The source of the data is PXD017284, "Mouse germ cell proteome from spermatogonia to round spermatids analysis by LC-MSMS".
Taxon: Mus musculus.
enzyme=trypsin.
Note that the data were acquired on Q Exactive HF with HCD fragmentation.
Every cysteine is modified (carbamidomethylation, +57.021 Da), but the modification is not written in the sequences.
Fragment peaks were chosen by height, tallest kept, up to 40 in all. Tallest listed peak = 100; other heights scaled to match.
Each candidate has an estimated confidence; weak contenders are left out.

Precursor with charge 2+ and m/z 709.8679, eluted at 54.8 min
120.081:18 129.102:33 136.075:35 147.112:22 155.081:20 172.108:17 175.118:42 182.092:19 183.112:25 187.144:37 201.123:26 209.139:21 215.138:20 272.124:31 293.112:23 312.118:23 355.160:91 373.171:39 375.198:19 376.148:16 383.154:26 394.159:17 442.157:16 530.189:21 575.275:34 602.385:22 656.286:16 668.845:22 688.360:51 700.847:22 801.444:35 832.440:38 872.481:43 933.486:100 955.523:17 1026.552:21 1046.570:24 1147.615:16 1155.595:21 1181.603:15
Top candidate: GDVTITN[Deamidated]DGATILK [good, 85%]
Mass error: -6.2 ppm | Matched intensity: 36% | Bonds covered: 6 of 13 | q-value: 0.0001 | Measured neutral mass: 1417.721 Da | Stretches of unproven order: G1-V3, N7-D8, G9-L13
What each peak is: 129.102 (y1-H2O) | 147.112 (y1) | 272.124 (b3) | 355.160 (b4-H2O) | 373.171 (b4) | 602.385 (y6) | 832.440 (y8) | 933.486 (y9) | 1046.570 (y10) | 1147.615 (y11)